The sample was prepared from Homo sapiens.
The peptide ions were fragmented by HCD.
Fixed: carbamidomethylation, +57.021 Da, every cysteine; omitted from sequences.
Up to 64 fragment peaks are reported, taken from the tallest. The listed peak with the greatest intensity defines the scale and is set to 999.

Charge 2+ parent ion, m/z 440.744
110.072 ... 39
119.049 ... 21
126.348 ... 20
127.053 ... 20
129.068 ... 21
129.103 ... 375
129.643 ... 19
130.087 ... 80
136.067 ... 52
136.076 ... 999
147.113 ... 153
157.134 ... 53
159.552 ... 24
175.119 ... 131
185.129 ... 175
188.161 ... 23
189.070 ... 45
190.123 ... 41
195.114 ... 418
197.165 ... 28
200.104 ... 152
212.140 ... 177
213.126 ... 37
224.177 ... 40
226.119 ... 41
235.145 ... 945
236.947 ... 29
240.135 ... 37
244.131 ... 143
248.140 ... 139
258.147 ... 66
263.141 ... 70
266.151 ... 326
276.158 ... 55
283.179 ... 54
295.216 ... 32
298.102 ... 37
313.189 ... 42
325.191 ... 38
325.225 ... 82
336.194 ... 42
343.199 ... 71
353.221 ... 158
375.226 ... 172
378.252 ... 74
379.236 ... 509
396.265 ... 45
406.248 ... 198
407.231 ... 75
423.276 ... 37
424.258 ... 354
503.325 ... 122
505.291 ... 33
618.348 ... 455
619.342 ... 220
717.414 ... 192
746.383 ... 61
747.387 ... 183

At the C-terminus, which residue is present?
Lysine, written K.

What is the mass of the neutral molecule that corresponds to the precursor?
That works out to 879.473 Da: (m/z − 1.00728) × 2.

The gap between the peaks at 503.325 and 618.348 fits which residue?
The step is 115.023; aspartate (D) has residue mass 115.027 and matches it.

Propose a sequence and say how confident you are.
YVDKVEK
Posterior probability: 99%
Alternatives: none close

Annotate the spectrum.
y1-H2O+ 129.103, y1-NH3+ 130.087, immonium Y 136.076, y1+ 147.113, a2+ 235.145, y2-H2O+ 258.147, b2+ 263.141, y2+ 276.158, int VDK 343.199, y3+ 375.226, y4+ 503.325, y5+ 618.348, y6+ 717.414

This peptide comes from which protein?
Angiomotin (AMOT, Q4VCS5), residues 599 to 605.

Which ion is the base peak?
That peak, m/z 136.076, is immonium Y: the immonium ion of tyrosine.

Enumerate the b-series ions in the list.
b2.

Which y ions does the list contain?
y1, y2, y3, y4, y5 and y6.